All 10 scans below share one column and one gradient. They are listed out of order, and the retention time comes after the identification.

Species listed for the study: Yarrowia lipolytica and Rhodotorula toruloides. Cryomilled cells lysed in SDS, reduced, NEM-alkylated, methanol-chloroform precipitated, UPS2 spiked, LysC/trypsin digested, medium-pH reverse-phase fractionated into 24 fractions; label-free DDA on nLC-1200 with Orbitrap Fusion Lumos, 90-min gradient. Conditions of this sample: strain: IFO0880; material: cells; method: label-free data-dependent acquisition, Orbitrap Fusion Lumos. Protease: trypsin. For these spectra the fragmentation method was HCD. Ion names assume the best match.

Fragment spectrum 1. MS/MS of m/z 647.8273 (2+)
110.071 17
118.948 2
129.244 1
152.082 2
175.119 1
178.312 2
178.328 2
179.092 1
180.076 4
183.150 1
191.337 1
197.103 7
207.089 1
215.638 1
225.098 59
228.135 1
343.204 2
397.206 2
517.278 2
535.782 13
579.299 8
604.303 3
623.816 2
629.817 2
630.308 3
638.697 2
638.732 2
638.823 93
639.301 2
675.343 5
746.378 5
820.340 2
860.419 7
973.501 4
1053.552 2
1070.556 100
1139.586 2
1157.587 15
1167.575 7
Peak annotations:
y1 175.119
y3 343.204
y5 517.278
y6 604.303
y7 675.343
y8 746.378
y9 860.419
y10 973.501
y11 1070.556
y11²⁺ 535.782
y12 1157.587
y12²⁺ 579.299
b2 225.098
y12-H2O 1139.586
b2-H2O 207.089
a2 197.103
parent-H2O²⁺ 638.823
int LN 228.135
imm(H) 110.071
Likeliest peptide: HSPLNAASSSPAR
Estimated probability: 0.99
Elution time: 19.9 minutes

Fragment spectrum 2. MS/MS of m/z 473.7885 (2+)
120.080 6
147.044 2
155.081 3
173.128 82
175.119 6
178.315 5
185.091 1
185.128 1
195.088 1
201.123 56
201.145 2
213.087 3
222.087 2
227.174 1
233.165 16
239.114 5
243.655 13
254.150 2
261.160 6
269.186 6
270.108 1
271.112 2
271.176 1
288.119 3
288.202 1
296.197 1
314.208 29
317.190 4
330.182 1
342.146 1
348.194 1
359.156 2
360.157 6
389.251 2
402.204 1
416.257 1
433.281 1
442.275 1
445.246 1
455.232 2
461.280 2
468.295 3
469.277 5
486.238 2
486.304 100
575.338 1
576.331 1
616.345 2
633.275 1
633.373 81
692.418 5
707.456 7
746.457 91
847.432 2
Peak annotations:
y1 175.119
y2 288.202
y3 389.251
y4 486.304
y4²⁺ 243.655
y5 633.373
y5²⁺ 317.190
y6 746.457
b2 201.123
b3 314.208
b4 461.280
y2-NH3 271.176
y4-H2O 468.295
y4-NH3 469.277
y5-NH3 616.345
b3-H2O 296.197
a2 173.128
a4 433.281
int LL 227.174
int LF-CO 233.165
int LF 261.160
imm(F) 120.080
Likeliest peptide: SLLFPTLR
Estimated probability: 0.99
Elution time: 74.7 minutes

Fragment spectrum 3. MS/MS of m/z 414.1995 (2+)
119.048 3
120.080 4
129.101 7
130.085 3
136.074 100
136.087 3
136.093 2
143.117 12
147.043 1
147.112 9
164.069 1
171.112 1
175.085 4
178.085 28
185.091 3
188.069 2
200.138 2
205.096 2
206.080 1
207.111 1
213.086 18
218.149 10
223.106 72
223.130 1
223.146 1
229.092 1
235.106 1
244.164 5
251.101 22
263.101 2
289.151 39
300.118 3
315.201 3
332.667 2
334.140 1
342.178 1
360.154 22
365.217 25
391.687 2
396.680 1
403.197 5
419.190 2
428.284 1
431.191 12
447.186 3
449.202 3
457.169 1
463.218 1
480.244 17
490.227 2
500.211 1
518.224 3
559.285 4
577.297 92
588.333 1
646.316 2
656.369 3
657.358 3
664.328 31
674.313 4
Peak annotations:
y1 147.112
y2 218.149
y3 365.217
y4 480.244
y5 577.297
y5²⁺ 289.151
y6 664.328
y6²⁺ 332.667
b2 251.101
y1-H2O 129.101
y1-NH3 130.085
y2-H2O 200.138
y4-NH3 463.218
y5-H2O 559.285
y6-H2O 646.316
a2 223.106
int SP 185.091
int PD 213.086
int DF-CO 235.106
int DF 263.101
int SPD 300.118
int DFA 334.140
int PDF 360.154
int PDFA 431.191
int SPDF 447.186
imm(F) 120.080
imm(Y) 136.074
Likeliest peptide: YSPDFAK
Estimated probability: 0.99
Elution time: 30.2 minutes

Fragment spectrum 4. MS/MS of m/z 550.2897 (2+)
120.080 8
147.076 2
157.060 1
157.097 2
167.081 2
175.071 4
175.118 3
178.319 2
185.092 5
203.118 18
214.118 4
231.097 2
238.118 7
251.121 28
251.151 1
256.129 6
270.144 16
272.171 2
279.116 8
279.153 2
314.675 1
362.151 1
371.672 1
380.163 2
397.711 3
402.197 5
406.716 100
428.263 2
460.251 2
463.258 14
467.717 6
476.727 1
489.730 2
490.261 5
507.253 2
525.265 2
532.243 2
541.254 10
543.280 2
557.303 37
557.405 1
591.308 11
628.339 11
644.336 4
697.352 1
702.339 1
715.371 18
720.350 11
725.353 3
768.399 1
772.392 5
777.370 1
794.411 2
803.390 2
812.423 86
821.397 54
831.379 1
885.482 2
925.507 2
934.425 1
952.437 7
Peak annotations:
y1 175.118
y2 272.171
y4 460.251
y5 557.303
y5²⁺ 279.153
y6 628.339
y6²⁺ 314.675
y7 715.371
y8 812.423
y8²⁺ 406.716
y9 925.507
y9²⁺ 463.258
b2 175.071
b6 543.280
y8-H2O 794.411
y8-H2O²⁺ 397.711
b2-H2O 157.060
b3-H2O 270.144
b6-H2O 525.265
a2 147.076
int PS-CO 157.097
int PS-H2O 167.081
int PS 185.092
int PSA-H2O 238.118
int PSA 256.129
Likeliest peptide: SSLPSAPSTPR
Estimated probability: 0.99
Likely co-fragmented peptide: FMTETSVER, 2+, precursor 550.26. Ions: b2 279.116, b3 380.163, y4 490.261, y5 591.308, y6 720.350, y7 821.397, y8 952.437
Elution time: 33.6 minutes

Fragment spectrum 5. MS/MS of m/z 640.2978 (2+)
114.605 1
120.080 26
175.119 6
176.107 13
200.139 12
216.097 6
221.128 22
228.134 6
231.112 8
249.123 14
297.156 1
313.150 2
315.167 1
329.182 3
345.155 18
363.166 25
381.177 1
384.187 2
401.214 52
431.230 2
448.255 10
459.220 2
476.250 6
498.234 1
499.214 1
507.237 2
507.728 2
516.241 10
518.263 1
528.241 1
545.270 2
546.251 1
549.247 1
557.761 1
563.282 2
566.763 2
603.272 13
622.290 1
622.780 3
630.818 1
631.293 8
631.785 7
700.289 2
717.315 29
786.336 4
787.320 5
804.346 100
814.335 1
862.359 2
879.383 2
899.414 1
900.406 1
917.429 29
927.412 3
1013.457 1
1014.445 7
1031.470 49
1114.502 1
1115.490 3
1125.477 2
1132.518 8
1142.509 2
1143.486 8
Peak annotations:
y1 175.119
y3 401.214
y4 516.241
y5 603.272
y6 717.315
y7 804.346
y8 917.429
y8²⁺ 459.220
y9 1031.470
y10 1132.518
y10²⁺ 566.763
b2 249.123
b3 363.166
b4 476.250
b5 563.282
b8 879.383
y3-NH3 384.187
y4-H2O 498.234
y4-NH3 499.214
y6-NH3 700.289
y7-H2O 786.336
y7-NH3 787.320
y8-H2O 899.414
y8-NH3 900.406
y9-H2O 1013.457
y9-NH3 1014.445
y9-H2O²⁺ 507.237
y9-NH3²⁺ 507.728
y10-H2O 1114.502
y10-NH3 1115.490
y10-H2O²⁺ 557.761
b2-H2O 231.112
b3-H2O 345.155
b5-H2O 545.270
b5-NH3 546.251
b8-NH3 862.359
a2 221.128
a4 448.255
parent-H2O²⁺ 631.293
parent-NH3²⁺ 631.785
int NL-CO 200.139
int TN 216.097
int NL 228.134
int NLS-H2O 297.156
int NLS 315.167
int TNL 329.182
imm(F) 120.080
Likeliest peptide: FTNLSNSDPER
Estimated probability: 0.99
Elution time: 30.0 minutes

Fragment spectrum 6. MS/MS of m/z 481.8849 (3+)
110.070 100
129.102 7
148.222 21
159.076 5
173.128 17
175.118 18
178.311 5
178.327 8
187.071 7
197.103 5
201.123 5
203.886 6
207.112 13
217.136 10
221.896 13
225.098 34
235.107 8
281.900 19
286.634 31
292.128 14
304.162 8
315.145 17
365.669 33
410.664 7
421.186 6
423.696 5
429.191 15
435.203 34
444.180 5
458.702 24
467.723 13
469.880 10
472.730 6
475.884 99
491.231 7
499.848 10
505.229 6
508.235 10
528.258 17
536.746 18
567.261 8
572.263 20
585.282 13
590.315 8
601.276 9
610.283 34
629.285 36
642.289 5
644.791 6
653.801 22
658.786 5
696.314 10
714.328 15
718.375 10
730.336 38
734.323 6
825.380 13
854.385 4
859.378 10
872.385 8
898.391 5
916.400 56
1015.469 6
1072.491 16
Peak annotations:
y1 175.118
y2 304.162
y3 435.203
y4 572.263
y4²⁺ 286.634
y5 629.285
y5²⁺ 315.145
y6 730.336
y6²⁺ 365.669
y7 859.378
y8 916.400
y8²⁺ 458.702
y9 1015.469
y9²⁺ 508.235
y10 1072.491
y10²⁺ 536.746
y11²⁺ 610.283
y12²⁺ 653.801
b2 225.098
b4 429.191
b5 528.258
b6 585.282
b7 714.328
b9 872.385
b10²⁺ 505.229
y7-H2O²⁺ 421.186
y8-H2O 898.391
y11-H2O²⁺ 601.276
y12-H2O²⁺ 644.791
b6-H2O 567.261
b7-H2O 696.314
b9-H2O 854.385
a2 197.103
parent-H2O³⁺ 475.884
int TG 159.076
int GE 187.071
int SF-CO 207.112
int SF 235.107
int SFG 292.128
imm(H) 110.070
Likeliest peptide: HSFGVGETGHMER
Estimated probability: 0.99
Elution time: 25.1 minutes

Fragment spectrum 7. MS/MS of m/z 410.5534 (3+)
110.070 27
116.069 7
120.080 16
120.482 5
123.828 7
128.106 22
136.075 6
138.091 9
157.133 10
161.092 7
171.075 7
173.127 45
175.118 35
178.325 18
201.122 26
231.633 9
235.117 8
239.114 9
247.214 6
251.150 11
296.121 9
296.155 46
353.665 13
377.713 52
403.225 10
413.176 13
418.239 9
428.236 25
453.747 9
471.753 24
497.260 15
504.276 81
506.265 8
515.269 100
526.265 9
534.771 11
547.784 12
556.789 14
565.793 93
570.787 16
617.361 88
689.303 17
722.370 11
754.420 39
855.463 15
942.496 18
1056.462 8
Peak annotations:
y1 175.118
y3 403.225
y4 504.276
y5 617.361
y6 754.420
y6²⁺ 377.713
y7 855.463
y7²⁺ 428.236
y8 942.496
y8²⁺ 471.753
y9²⁺ 515.269
y10²⁺ 565.793
b2 201.122
y9-H2O²⁺ 506.265
y10-H2O²⁺ 556.789
a2 173.127
int TH 239.114
int HL 251.150
int SSTH 413.176
imm(H) 110.070
Likeliest peptide: VTSSTHLTVER
Estimated probability: 0.99
Elution time: 23.3 minutes

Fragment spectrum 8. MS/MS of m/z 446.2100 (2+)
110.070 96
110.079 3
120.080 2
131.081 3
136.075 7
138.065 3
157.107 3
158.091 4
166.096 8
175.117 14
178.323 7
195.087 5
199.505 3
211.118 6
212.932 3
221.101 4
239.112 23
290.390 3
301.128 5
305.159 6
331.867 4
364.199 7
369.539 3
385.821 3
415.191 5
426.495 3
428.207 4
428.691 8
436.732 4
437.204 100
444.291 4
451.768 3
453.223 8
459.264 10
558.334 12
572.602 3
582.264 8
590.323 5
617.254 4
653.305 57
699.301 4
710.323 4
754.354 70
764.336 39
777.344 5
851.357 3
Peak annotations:
y1 175.117
y3 453.223
y4 582.264
y5 653.305
y6 754.354
b2 239.112
y1-H2O 157.107
y1-NH3 158.091
y2-NH3 305.159
b2-H2O 221.101
a2 211.118
parent-H2O²⁺ 437.204
imm(H) 110.070
imm(F) 120.080
Likeliest peptide: HTAEMFR
Estimated probability: 0.99
Elution time: 21.9 minutes

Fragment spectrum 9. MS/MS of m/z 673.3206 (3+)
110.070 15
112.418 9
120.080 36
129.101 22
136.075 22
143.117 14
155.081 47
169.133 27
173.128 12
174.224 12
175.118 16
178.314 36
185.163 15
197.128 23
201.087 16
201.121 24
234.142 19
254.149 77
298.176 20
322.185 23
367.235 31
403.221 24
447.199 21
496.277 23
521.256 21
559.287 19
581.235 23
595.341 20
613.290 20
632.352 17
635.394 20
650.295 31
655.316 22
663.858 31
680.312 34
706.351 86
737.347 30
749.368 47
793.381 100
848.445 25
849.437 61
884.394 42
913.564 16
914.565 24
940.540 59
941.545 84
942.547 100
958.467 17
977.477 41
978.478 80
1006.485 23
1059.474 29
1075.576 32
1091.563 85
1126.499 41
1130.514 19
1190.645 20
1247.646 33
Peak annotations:
y1 175.118
y2 322.185
y6 706.351
y7 793.381
y9 1006.485
b4 581.235
b5 680.312
b7 884.394
b9 1126.499
b10²⁺ 613.290
int GFQN 447.199
imm(H) 110.070
imm(F) 120.080
Likeliest peptide: HWQEVGFQNVSPATDFR
Estimated probability: 0.99
Elution time: 61.7 minutes

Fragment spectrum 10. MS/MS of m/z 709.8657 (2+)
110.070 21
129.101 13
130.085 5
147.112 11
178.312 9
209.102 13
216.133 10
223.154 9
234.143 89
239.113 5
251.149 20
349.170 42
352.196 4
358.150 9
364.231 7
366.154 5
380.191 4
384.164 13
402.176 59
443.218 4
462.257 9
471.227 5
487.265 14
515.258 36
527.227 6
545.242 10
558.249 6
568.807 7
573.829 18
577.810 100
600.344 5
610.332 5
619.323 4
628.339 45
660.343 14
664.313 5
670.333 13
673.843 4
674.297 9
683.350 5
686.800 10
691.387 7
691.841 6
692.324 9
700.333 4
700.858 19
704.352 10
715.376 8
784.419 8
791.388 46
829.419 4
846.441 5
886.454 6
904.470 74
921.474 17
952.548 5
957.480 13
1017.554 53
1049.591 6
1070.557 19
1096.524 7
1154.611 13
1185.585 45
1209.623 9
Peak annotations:
y1 147.112
y2 234.143
y3 349.170
y4 462.257
y6 704.352
y7 791.388
y8 904.470
y9 1017.554
y10 1154.611
y10²⁺ 577.810
b3 402.176
b4 515.258
b5 628.339
b6 715.376
b7 829.419
b8 957.480
b9 1070.557
b10 1185.585
y1-H2O 129.101
y1-NH3 130.085
y2-H2O 216.133
y8-H2O 886.454
y10-H2O²⁺ 568.807
y11-H2O²⁺ 619.323
b3-H2O 384.164
b5-H2O 610.332
a4 487.265
a5 600.344
parent-H2O²⁺ 700.858
int HL-CO 223.154
int TH 239.113
int HL 251.149
int THL 352.196
int HLL 364.231
imm(H) 110.070
Likeliest peptide: YTHLLSNQLDSK
Estimated probability: 0.99
Elution time: 37.2 minutes